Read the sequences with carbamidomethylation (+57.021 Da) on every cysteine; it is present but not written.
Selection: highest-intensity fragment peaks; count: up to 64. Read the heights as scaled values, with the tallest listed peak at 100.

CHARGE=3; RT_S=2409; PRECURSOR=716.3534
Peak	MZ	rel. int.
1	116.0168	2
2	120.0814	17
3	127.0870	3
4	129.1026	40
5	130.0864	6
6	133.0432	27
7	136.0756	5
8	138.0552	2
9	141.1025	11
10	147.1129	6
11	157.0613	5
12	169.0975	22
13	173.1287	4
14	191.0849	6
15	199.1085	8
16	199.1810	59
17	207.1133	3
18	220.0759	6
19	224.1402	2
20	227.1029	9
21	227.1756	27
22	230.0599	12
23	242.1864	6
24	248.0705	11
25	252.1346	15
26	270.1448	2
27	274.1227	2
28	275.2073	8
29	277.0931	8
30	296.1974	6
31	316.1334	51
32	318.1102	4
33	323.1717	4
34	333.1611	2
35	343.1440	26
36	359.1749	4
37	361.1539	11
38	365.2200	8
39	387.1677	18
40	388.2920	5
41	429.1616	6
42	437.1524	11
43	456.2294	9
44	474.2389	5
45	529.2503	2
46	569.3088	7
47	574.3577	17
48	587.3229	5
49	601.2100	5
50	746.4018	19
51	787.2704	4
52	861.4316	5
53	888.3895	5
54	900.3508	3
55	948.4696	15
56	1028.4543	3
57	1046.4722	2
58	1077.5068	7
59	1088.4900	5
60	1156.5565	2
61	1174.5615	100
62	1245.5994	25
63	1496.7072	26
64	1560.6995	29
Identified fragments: {"y1 +K": 147.1129, "y2 +K": 275.2073, "y3 +L": 388.2920, "y5 +GE": 574.3577, "y7 +GD": 746.4018, "y8 +D": 861.4316, "y9 +S": 948.4696, "y10 +E": 1077.5068, "y11 +P": 1174.5615, "y12 +A": 1245.5994, "b2 +LL": 227.1756, "b4 +CS": 474.2389, "b5 +I": 587.3229, "y1-H2O": 129.1026, "y1-NH3": 130.0864, "y11-H2O": 1156.5565, "b4-H2O": 456.2294, "b5-H2O": 569.3088, "a2": 199.1810, "internal-PA-CO": 141.1025, "internal-PA": 169.0975, "internal-PE-CO": 199.1085, "internal-CS-CO": 220.0759, "internal-PE": 227.1029, "internal-CS-H2O": 230.0599, "internal-LK": 242.1864, "internal-CS": 248.0705, "internal-LC": 274.1227, "internal-PAM(+15.99)": 316.1334, "internal-LCS-H2O": 343.1440, "internal-LCS": 361.1539, "internal-PAM(+15.99)A": 387.1677, "internal-PESD": 429.1616, "internal-PESDGD": 601.2100, "Imm-C(cam)": 133.0432}
Peptide call: LLCSIPAM(+15.99)APESDGDGELKK
Chance of being right: 99%
Monoisotopic mass: 2146.0286 Da
Intensity explained: 75%
Bonds covered: 13 of 19
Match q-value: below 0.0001

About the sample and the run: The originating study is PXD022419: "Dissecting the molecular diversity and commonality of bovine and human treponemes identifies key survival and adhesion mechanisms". The digestion used trypsin. Instrument for these spectra: Q Exactive.